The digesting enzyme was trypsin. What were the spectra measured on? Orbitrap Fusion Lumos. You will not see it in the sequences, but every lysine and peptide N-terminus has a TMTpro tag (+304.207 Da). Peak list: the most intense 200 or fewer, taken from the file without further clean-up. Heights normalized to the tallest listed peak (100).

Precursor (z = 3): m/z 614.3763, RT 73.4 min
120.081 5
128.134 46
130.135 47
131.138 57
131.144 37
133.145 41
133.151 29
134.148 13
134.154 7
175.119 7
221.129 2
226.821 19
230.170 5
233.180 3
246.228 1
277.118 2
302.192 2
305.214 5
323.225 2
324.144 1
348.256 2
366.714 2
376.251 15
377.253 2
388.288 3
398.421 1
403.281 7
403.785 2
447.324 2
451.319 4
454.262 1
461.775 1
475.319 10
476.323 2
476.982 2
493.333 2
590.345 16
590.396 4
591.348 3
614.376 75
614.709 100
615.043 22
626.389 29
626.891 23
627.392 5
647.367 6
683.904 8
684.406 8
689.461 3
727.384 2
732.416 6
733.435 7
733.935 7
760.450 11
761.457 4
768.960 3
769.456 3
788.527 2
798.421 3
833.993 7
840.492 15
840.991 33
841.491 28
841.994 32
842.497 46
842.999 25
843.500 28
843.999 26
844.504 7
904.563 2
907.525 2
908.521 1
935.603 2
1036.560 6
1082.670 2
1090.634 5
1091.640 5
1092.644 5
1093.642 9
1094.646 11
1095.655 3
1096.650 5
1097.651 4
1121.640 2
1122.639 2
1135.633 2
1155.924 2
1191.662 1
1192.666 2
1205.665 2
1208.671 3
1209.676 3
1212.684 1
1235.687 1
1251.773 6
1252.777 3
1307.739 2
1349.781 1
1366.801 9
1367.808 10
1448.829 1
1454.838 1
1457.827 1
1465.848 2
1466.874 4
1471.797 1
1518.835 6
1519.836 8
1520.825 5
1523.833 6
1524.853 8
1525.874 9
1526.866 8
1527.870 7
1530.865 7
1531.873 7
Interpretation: AVN[+0.9840]GLFEVVKR, probability 99%
PTMs: deamidation on N3; Elemental formula: C72[13C]14H143N17[15N]4O22; Error: +0.2 ppm; Bonds covered: 9 of 10; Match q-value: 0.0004; Residues whose order the peaks leave open: V9-K10
Fragment ions: parent³⁺ M+1 at 614.709, parent³⁺ at 614.376, reporter at 131.138, reporter at 130.135, reporter at 128.134, reporter at 133.145, reporter at 131.144, y8²⁺ at 626.389, reporter at 133.151, y8²⁺ M+1 at 626.891, parent³⁺ M+2 at 615.043, b3 at 590.345, b1 at 376.251, reporter at 134.148, b5 at 760.450, y9 M+1 at 1367.808, b2 at 475.319, y9 at 1366.801, y9²⁺ at 683.904, y9²⁺ M+1 at 684.406, y1 at 175.119, y10²⁺ M+1 at 733.935, y10²⁺ at 733.435, reporter at 134.154, y4²⁺ at 403.281, b4 at 647.367, b7 at 1036.560, y8 at 1251.773, imm F at 120.081, y8²⁺ M+2 at 627.392, intact tag at 305.214, y2-NH3 at 590.396, b5 M+1 at 761.457, b3 M+1 at 591.348, y3-NH3 at 689.461, y8 M+1 at 1252.777, a1 at 348.256, a2 at 447.324, b2 M+1 at 476.323, y4²⁺ M+1 at 403.785, b8 at 1135.633, b6 at 907.525, y4-NH3 at 788.527, b1 M+1 at 377.253, y9-NH3 at 1349.781, b6 M+1 at 908.521, y10-NH3 at 1448.829